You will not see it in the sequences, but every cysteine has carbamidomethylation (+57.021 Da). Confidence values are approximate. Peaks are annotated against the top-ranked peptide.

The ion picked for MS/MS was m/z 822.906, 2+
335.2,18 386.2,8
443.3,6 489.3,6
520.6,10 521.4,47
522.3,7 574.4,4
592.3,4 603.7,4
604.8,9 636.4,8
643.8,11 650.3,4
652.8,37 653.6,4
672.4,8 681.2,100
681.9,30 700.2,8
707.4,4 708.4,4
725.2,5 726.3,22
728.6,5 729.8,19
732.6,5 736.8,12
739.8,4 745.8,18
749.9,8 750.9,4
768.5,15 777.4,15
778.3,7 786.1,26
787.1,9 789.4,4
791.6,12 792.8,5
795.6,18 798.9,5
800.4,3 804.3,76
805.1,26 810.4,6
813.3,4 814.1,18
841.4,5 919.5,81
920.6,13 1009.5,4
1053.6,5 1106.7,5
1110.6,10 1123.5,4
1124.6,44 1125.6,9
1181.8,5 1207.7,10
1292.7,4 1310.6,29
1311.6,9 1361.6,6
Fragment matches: 335.2 is y(3); 521.4 is y(5); 636.4 is y(6); 919.5 is y(9); 1053.6 is y(10); 1110.6 is y(11); 1207.7 is y(12); 652.8 is y(13)²⁺; 681.2 is y(14)²⁺; 592.3 is b(7); 726.3 is b(8); 1009.5 is b(11); 1124.6 is b(12); 1310.6 is b(14); 672.4 is y(14)-H2O²⁺; 574.4 is b(7)-H2O; 708.4 is b(8)-H2O; 1292.7 is b(14)-H2O; 814.1 is precursor-H2O²⁺; 522.3 is y(5) 13C; 920.6 is y(9) 13C; 1125.6 is b(12) 13C; 1311.6 is b(14) 13C
Assignment: GPEGPPGK[Label:13C(6)]PGEDGEPGR[Label:13C(6)]
Conf.: 0.99
Other contenders: none in contention
Chemical formula: C56[13C]12H105N21O26; Calculated mass: 1643.7942 Da; Protein: Collagen alpha-2(V) chain (Col5a2, Q3U962); Protein positions: 253-269; Taxon: Mus musculus; Order not fixed by the main ion series: G1-E3, P9-E11, G13-E14, P15-R17

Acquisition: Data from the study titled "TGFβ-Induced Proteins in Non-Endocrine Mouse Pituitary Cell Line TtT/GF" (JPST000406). The sample material stems from Mus musculus. Sample details: strain: TtT/GF; material: cultured cells; silac mix: vehicle (light) and SB431542 TGFβ receptor I inhibitor (heavy); fraction: fraction 3. Enzyme used for proteolysis: trypsin. Mass spectrometer used: LTQ Orbitrap. Fragment masses are of low resolution, good to about 0.5 m/z.